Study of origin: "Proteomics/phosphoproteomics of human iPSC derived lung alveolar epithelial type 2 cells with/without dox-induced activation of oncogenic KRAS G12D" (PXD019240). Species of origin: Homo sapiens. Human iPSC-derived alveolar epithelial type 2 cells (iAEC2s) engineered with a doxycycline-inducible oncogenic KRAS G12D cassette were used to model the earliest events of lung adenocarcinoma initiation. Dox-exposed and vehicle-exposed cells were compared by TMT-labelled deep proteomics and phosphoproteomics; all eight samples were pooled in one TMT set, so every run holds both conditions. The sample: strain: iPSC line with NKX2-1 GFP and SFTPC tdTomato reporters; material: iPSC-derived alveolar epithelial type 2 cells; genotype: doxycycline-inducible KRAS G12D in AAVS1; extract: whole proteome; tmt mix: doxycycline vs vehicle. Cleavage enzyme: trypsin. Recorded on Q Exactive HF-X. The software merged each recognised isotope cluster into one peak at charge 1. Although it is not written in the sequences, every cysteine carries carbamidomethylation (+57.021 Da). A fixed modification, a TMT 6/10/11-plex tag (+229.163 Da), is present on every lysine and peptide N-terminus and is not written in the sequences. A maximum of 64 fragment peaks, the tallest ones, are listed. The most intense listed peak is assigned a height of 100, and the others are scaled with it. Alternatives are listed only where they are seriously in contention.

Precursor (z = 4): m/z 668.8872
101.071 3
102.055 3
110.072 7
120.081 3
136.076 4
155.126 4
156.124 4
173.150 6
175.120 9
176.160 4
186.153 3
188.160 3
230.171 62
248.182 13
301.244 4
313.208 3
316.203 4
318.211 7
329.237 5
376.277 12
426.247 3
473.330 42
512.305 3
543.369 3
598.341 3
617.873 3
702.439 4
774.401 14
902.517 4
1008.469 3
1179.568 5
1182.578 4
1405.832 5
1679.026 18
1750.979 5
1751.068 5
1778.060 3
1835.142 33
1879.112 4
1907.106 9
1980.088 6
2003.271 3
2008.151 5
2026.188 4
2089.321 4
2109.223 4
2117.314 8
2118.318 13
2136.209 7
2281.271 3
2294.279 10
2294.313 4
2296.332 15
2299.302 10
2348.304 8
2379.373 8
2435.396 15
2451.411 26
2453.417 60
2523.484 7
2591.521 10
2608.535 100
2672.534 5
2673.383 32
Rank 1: M(+15.99)AQFDAKKFAETQPK
Probability: 0.90
Modified residues: oxidation on M1; Monoisotopic mass: 2671.5179 Da; Precursor error: +0.7 ppm; Matched intensity: 32%; From protein: Elongation factor 1-gamma (EEF1G, P26641); Precursor neutral mass: 2671.520 Da; Stretches of unproven order: A2-D5, A6-F9, A10-E11, T12-Q13
Ion assignments:
y1 376.277
y2 473.330
y4 702.439
y6 902.517
y10 1835.142
y14 2296.332
b3-CH4SO 512.305
b5-CH4SO 774.401
b10-CH4SO 1778.060
b11-CH4SO 1907.106
b12-CH4SO 2008.151
b13-CH4SO 2136.209
p 2672.534
immonium Q 101.071
immonium E 102.055
immonium F 120.081
cleaved tag 230.171